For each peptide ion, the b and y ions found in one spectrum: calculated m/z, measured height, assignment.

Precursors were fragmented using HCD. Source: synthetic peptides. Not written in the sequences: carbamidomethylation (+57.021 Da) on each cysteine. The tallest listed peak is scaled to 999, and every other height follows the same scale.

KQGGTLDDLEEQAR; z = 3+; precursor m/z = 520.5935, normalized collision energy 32
175.119	170	y1
246.156	170	y2
257.161	40	b2
314.182	20	b3
316.654	10	y5++
350.685	30	b7++
371.204	20	b4
373.196	30	y6++
374.215	280	y3
408.198	60	b8++
464.740	10	b9++
472.251	190	b5
503.257	829	y4
585.336	140	b6
632.300	999	y5
700.362	120	b7
745.384	110	y6
815.389	599	b8
860.411	70	y7
928.473	90	b9
975.438	50	y8
1057.516	20	b10

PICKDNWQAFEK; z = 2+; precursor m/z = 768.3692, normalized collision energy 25
147.113	100	y1
211.144	200	b2
276.155	140	y2
371.175	270	b3
423.224	160	y3
494.261	170	y4
499.270	110	b4
557.261	50	b9++
583.285	20	y9++
614.297	100	b5
622.320	80	y5
630.795	40	b10++
663.301	999	y10++
695.316	140	b11++
719.843	250	y11++
728.340	50	b6
808.399	70	y6
914.419	60	b7
922.442	150	y7
1037.469	280	y8
1042.477	90	b8
1113.515	90	b9
1165.564	190	y9
1260.583	90	b10
1325.594	320	y10
1389.626	50	b11
1438.678	20	y11

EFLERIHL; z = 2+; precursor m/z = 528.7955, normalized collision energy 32
132.102	60	y1
269.161	360	y2
269.677	20	y4++
277.118	250	b2
334.198	40	y5++
382.245	40	y3
390.202	20	b3
390.740	140	y6++
463.248	310	b7++
464.274	240	y7++
519.245	10	b4
538.346	190	y4
667.389	619	y5
675.346	280	b5
780.473	999	y6
788.430	260	b6
925.489	110	b7
927.541	120	y7

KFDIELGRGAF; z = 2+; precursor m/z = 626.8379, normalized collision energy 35
166.086	94	y1
276.171	187	b2
391.198	265	b3
450.246	31	y4
480.269	31	b8++
504.282	62	b4
507.267	296	y5
508.780	16	b9++
544.298	78	b10++
620.352	484	y6
633.324	47	b5
746.408	16	b6
749.394	640	y7
862.478	624	y8
977.505	999	y9
1124.573	655	y10

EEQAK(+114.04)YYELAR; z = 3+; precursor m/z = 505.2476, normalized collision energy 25
175.119	80	y1
180.124	20	y3++
246.156	160	y2
259.092	60	b2
326.177	180	y5++
359.240	500	y3
387.151	30	b3
407.708	100	y6++
458.188	30	b4
488.283	999	y4
528.777	220	y7++
564.296	180	y8++
628.325	50	y9++
651.346	869	y5
700.326	80	b5
814.409	460	y6
863.389	50	b6

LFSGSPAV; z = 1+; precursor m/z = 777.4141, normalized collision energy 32
189.123	50	y2
261.160	90	b2
286.176	999	y3
348.192	20	b3
373.208	80	y4
405.213	10	b4
492.245	50	b5
517.262	20	y6
589.298	10	b6
660.335	30	b7

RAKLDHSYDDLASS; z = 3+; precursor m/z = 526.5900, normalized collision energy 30
106.050	280	y1
193.082	420	y2
264.119	20	y3
361.209	40	b6++
404.725	40	b7++
486.257	30	b8++
543.770	70	b9++
584.352	70	b5
601.283	999	b10++
657.826	869	b11++
693.344	819	b12++
736.860	120	b13++

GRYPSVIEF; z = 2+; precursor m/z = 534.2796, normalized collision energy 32
166.086	559	y1
214.130	40	b2
295.129	70	y2
330.677	30	b6++
377.193	50	b3
387.219	30	b7++
408.213	20	y3
451.740	20	b8++
561.278	130	b5
660.346	999	b6
773.430	749	b7
902.473	500	b8

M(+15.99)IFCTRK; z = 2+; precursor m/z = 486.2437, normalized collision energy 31
147.113	90	y1
261.127	140	b2
282.650	10	y4++
303.214	30	y2
356.184	170	y5++
404.262	80	y3
408.195	70	b3
412.726	20	y6++
564.292	310	y4
711.361	999	y5
824.445	120	y6